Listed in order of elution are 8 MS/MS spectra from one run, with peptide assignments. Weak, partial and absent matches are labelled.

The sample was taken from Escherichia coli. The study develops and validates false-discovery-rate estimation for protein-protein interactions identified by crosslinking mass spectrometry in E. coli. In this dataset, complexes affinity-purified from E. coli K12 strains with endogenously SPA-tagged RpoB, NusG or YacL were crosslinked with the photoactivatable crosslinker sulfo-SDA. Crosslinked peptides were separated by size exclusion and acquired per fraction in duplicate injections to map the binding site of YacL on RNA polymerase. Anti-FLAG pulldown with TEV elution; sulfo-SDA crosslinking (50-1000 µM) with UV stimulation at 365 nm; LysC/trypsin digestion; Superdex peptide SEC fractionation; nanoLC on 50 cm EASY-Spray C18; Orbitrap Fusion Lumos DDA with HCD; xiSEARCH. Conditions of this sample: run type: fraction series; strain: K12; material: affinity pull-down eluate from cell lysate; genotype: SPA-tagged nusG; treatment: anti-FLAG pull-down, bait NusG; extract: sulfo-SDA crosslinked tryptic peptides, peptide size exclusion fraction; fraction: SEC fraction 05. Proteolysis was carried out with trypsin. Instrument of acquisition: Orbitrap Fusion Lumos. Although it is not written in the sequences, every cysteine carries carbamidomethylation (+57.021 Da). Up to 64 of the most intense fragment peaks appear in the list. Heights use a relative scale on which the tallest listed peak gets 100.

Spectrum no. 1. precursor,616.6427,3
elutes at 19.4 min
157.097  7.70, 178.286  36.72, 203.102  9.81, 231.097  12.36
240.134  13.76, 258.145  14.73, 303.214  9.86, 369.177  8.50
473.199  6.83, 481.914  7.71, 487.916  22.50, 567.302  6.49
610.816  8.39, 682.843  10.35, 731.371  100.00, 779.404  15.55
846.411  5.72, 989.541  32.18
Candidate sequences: no reliable match

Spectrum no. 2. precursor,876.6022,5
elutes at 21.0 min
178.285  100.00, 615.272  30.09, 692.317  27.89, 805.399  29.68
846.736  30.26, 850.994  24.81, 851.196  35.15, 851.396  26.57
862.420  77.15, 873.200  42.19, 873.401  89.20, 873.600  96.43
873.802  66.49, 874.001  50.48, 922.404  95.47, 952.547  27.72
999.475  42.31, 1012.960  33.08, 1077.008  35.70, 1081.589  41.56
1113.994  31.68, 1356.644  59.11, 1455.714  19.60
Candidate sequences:
#1 EIRIPTLEECDVCHGSGAKPGTQPQTCPTCHGSGQVQMR (prob. 90%)
Molecular formula: C177H288N58O62S5
Monoisotopic mass: 4377.9770 Da
Source protein: Chaperone protein DnaJ (dnaJ, Q8XA65)
Marked peaks: y16^3+ at 615.272, y7 at 805.399, y8 at 862.420, precursor-17^5+ at 873.200, precursor-17^5+ iso1 at 873.401, precursor-17^5+ iso2 at 873.600, precursor-17^5+ iso3 at 873.802, y16^2+ at 922.404, b8 at 952.547, y9 at 999.475, b18^2+ at 1012.960, b19^2+ at 1077.008, b9 at 1081.589, y20^2+ at 1113.994, b11 at 1356.644, b12 at 1455.714

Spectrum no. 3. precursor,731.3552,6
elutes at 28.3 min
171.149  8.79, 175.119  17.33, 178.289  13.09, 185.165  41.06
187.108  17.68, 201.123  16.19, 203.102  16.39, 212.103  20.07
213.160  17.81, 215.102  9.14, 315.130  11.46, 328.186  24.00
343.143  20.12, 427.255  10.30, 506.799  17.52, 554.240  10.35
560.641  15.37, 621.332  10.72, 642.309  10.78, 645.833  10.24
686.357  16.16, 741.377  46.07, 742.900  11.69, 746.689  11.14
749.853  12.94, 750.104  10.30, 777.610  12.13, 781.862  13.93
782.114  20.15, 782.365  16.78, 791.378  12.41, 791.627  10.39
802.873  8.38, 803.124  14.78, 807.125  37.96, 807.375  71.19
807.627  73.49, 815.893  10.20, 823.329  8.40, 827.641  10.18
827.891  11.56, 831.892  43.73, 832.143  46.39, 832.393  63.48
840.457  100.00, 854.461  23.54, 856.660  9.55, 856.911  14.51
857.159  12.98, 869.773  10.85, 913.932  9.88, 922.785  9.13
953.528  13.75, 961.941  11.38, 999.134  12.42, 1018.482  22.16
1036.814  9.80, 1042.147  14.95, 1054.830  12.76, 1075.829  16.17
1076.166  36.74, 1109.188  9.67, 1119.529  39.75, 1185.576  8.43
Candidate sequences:
#1 LVDVAQDLVVTEDDCGTHEGIM(ox)M(ox)TPVIEGGDVK(ac)EPLRDR (prob. 60%)
#2 something else (prob. 40%)
Marked peaks: y1 at 175.119, a2 at 185.165, b2 at 213.160, b3 at 328.186, b4 at 427.255, b7 at 741.377, b8 at 854.461, b9 at 953.528

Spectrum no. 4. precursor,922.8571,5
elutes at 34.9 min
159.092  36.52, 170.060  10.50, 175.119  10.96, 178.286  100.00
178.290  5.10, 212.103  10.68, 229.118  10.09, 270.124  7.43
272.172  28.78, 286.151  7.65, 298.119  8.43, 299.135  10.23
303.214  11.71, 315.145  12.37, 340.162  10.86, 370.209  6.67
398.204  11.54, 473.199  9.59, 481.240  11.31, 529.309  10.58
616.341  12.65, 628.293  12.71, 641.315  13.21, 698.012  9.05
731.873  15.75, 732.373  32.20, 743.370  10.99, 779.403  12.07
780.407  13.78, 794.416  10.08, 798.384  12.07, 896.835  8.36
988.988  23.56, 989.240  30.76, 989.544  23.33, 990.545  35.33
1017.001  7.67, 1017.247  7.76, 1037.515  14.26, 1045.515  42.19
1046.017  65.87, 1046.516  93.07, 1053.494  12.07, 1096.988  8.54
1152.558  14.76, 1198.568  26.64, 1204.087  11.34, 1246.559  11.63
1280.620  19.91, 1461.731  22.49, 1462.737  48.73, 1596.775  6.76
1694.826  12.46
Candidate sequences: unassigned

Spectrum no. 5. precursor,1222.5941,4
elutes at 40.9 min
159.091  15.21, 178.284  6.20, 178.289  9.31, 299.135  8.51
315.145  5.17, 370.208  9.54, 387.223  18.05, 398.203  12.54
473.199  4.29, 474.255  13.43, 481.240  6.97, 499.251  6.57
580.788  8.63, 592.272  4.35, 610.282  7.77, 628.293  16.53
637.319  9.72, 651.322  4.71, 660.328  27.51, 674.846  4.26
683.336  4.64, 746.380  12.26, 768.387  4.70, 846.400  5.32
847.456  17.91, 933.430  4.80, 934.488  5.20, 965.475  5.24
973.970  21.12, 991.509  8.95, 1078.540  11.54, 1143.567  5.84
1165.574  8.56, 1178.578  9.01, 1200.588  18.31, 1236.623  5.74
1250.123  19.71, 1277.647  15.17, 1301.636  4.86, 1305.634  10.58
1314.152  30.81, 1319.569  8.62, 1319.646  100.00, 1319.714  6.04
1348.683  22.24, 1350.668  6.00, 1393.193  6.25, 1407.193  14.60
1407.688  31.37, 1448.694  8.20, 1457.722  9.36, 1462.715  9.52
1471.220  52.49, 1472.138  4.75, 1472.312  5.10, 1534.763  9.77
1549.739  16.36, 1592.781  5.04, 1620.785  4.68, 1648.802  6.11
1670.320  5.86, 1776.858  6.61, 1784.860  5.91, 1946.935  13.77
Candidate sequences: no peptide assigned

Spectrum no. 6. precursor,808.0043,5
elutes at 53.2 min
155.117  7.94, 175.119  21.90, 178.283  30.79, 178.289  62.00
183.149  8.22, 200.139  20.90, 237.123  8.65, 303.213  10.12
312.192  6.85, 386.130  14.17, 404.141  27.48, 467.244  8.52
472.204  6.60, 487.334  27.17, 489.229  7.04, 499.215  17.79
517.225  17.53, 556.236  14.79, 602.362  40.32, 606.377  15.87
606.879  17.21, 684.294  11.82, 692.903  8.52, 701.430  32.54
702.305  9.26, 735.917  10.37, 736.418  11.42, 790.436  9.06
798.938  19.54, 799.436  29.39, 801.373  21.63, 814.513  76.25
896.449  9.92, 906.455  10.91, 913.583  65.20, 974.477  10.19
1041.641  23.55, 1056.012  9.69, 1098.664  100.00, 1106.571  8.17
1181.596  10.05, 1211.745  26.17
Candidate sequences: no peptide assigned

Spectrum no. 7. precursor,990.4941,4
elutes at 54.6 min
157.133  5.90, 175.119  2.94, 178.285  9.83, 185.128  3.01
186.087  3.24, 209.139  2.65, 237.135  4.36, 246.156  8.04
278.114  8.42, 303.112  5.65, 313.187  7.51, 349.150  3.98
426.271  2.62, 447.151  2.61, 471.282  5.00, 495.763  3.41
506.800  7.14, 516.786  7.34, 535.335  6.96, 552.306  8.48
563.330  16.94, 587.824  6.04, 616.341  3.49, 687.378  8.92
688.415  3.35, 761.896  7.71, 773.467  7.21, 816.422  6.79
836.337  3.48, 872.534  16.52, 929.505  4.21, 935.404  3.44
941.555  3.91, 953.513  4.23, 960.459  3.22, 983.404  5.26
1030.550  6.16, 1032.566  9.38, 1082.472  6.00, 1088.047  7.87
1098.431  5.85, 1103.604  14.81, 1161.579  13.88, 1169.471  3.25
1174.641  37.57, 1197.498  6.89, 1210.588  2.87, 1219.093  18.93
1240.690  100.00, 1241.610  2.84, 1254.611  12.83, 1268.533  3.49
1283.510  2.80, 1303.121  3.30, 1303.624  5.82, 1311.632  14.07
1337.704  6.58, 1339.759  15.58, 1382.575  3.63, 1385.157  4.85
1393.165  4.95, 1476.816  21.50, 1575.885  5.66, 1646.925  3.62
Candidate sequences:
#1 TIIEKFEAESGDVSFAIVLM(ox)TPDDSGSALASESTRLR (prob. 60%)
#2 something else (prob. 40%)
Marked peaks: y1 at 175.119, y9^2+ at 516.786, y10^2+ at 552.306, y9 at 1032.566, y10 at 1103.604, y25-17^2+ at 1311.632, b26^2+ at 1385.157

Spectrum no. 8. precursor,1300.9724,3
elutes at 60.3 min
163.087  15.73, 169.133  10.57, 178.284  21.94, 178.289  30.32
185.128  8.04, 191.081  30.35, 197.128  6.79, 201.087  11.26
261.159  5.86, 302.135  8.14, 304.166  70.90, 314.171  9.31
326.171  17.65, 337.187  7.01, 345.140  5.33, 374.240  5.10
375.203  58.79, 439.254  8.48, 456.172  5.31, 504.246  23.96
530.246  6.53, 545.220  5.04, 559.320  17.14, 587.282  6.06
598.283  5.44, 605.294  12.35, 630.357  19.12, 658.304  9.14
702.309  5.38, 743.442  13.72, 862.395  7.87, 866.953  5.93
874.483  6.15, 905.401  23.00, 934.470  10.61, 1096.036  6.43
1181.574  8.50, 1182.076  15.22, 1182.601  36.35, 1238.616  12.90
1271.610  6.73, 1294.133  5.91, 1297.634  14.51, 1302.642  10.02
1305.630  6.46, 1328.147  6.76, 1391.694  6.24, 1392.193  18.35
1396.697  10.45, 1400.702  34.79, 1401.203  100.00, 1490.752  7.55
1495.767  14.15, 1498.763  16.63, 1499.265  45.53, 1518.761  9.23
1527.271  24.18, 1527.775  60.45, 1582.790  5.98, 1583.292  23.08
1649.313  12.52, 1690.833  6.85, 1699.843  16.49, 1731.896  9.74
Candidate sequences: unassigned